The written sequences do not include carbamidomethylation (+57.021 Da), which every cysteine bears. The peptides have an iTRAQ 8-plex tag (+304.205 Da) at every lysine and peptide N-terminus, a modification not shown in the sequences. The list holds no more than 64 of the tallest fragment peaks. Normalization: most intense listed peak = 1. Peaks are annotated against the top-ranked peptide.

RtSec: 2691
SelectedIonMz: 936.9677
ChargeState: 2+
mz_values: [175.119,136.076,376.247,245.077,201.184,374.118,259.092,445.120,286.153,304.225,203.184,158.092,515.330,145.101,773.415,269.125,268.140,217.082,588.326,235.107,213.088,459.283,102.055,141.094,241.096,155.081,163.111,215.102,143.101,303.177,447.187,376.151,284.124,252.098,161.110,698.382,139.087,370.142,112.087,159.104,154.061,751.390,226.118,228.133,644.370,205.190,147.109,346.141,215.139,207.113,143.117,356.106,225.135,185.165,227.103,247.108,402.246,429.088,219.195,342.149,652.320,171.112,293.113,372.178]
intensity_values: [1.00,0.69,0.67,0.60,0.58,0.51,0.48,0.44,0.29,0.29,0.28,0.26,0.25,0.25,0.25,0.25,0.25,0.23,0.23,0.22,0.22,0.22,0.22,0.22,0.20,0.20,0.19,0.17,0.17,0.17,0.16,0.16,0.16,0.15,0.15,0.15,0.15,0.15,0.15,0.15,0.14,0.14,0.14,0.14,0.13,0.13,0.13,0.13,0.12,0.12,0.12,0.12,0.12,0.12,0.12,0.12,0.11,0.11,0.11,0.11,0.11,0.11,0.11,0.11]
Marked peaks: 175.12: y(1) +R | 303.18: y(2) +Q | 402.25: y(3) +V | 515.33: y(4) +L | 644.37: y(5) +E | 773.42: y(6) +E | 376.25: b(1) +A | 652.32: b(3) +M(+15.99)E | 158.09: y(1)-NH3 | 286.15: y(2)-NH3 | 459.28: b(2)-CH4SO | 588.33: b(3)-CH4SO | 751.39: b(4)-CH4SO | 356.11: int DEE-H2O | 372.18: int EEL | 374.12: int DEE | 102.06: immonium E | 112.09: immonium R-NH3 | 136.08: immonium Y
Rank 1: AM(+15.99)EYAVDEELVQR
Confidence: very high, 99%
Alternative assignments: none found
Precursor mass error: -1.8 ppm
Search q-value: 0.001
Protein: SNF2 histone linker PHD RING helicase (Shprh, A0A8I6A1C4)
Protein positions: 1280-1292
Neutral mass: 1871.921 Da

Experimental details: The sample is from Rattus rattus. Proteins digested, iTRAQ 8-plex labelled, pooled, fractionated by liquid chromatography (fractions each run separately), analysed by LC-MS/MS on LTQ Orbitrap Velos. Experimental condition: material: INS-1E insulinoma cells; strain: INS-1E. The proteins had been digested by trypsin. Recorded with HCD fragmentation (instrument: LTQ Orbitrap Velos).